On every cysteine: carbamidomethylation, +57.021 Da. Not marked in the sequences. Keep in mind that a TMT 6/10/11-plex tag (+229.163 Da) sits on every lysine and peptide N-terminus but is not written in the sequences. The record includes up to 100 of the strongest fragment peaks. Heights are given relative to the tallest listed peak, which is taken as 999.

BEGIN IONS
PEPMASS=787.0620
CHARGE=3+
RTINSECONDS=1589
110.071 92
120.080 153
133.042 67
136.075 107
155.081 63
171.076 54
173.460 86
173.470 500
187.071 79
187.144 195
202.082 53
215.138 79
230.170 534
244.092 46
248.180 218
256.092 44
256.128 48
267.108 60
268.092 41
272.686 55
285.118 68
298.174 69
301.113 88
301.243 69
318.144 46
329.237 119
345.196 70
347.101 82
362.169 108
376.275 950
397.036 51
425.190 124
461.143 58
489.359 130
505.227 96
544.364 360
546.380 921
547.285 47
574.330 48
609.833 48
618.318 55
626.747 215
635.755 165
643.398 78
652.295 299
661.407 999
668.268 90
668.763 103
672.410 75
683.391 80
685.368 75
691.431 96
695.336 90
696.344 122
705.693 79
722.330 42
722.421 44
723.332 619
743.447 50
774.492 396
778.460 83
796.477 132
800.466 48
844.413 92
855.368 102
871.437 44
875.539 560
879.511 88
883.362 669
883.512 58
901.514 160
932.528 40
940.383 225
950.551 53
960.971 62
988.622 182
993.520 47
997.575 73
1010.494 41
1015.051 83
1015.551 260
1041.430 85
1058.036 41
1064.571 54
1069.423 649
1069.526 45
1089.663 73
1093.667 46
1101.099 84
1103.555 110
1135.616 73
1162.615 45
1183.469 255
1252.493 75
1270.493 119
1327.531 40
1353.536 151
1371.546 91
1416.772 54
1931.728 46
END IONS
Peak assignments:
ion	m/z
y1 +K	376.275
y2 +I	489.359
y3 +G	546.380
y4 +D	661.407
y5 +L	774.492
y6 +T	875.539
y7 +L	988.622
y8 +T	1089.663
b1 +D	345.196
b2 +C	505.227
b3 +F	652.295
b4 +A	723.332
b5 +C	883.362
b6 +G	940.383
b7 +E	1069.423
b8 +N	1183.469
b9 +S	1270.493
b10 +T	1371.546
y4-H2O	643.398
b9-H2O	1252.493
b10-H2O	1353.536
a4	695.336
a5	855.368
a7	1041.430
int. GE	187.071
int. TL-CO	187.144
int. NS	202.082
int. TL	215.138
int. EN	244.092
int. GEN	301.113
int. CGE	347.101
int. CGEN	461.143
F immonium	120.080
C(cam) immonium	133.042
tag ion	230.170
Candidate: DCFACGENSTLTLDGIK, probability 99%
Elemental formula: C94[13C]8H165N23[15N]2O34S2; Calculated monoisotopic mass: 2358.1601 Da; Mass error: +1.7 ppm; Bond coverage: 16 of 16; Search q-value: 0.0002; From protein: Adenylyltransferase and sulfurtransferase uba4 (uba4, G0SC54); Location: 279-295; Species: Chaetomium thermophilum; Neutral mass: 2358.164 Da; Stretches of unproven order: none

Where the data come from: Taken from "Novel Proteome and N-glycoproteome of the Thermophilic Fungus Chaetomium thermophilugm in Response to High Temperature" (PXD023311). Sample source (organism): Thermochaetoides thermophila. Sample details: strain: CGMCC 3.17990; material: mycelium; medium: CCM medium; time: 3 days growth; temperature: 30, 50 and 55 °C mixed in one TMT set; fraction: 15. Cleavage enzyme: trypsin. Recorded with HCD fragmentation (instrument: Q Exactive Plus).